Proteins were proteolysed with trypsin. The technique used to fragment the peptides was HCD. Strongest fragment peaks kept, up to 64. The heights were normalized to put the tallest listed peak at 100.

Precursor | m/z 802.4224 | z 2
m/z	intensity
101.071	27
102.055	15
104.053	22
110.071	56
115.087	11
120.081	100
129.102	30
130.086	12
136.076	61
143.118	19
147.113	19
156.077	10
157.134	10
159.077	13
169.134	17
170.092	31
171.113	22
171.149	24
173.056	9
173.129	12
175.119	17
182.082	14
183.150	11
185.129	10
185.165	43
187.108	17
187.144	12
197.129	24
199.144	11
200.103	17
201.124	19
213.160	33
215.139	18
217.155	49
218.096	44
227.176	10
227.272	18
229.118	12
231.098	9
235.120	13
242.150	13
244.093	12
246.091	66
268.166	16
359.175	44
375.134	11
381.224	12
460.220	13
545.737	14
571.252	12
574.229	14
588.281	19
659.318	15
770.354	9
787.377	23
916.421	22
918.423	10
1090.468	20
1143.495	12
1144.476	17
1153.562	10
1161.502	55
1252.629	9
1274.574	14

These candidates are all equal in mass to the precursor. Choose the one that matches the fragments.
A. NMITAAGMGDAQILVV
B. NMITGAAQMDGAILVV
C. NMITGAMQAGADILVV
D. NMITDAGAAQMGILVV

NMITGAAQMDGAILVV, candidate B. The counts of b and y ions that match are 7 for A, 10 for B, 8 for C and 6 for D.

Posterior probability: 90%
Assignments:
101.071,immonium Q
104.053,immonium M
199.144,y2-H2O
200.103,int. GAA
217.155,y2
218.096,a2
242.150,int. GAI
244.093,int. DGA
246.091,b2
359.175,b3
375.134,int. QMD
460.220,b4
571.252,b6-NH3
588.281,b6
659.318,b7
770.354,b8-NH3
787.377,b8
918.423,b9
1090.468,b11
1143.495,b12-H2O
1144.476,b12-NH3
1161.502,b12